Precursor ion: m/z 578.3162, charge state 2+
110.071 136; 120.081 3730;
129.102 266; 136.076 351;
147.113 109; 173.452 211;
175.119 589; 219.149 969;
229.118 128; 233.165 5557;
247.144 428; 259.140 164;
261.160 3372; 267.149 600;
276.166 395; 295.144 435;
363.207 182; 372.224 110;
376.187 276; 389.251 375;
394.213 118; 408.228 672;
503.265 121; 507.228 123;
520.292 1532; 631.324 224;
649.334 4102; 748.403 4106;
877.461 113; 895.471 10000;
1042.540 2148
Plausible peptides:
1. IFFVEMLTR 99%
Modified residues: none | Elemental formula: C55H86N12O13S | Monoisotopic mass: 1154.6158 Da | Precursor error: +1.8 ppm | Share of listed intensity explained: 97% | Bond coverage: 8 of 8 | Protein: ATP-binding protein (SMUL_0422, A0AA86DX80) | Taxon: Sulfurospirillum multivorans | Neutral mass: 1154.618 Da | Order taken from the database: none
Ions assigned: 175.119: y(1), 276.166: y(2), 389.251: y(3), 520.292: y(4), 649.334: y(5), 748.403: y(6), 895.471: y(7), 1042.540: y(8), 261.160: b(2), 408.228: b(3), 259.140: y(2)-NH3, 372.224: y(3)-NH3, 503.265: y(4)-NH3, 631.324: y(5)-H2O, 877.461: y(7)-H2O, 233.165: a(2), 219.149: int FV-CO, 229.118: int VE, 247.144: int FV, 267.149: int FF-CO, 295.144: int FF, 376.187: int FVE, 394.213: int FFV, 507.228: int FVEM, 120.081: imm F

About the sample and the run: The study's record names Sulfurospirillum multivorans and Sulfurospirillum cavolei NBRC 109482. The sample: material: cells; extract: crude extract, short SDS gel cleanup. Cleaved with trypsin. Fragment spectra were generated by HCD and measured on Orbitrap Fusion.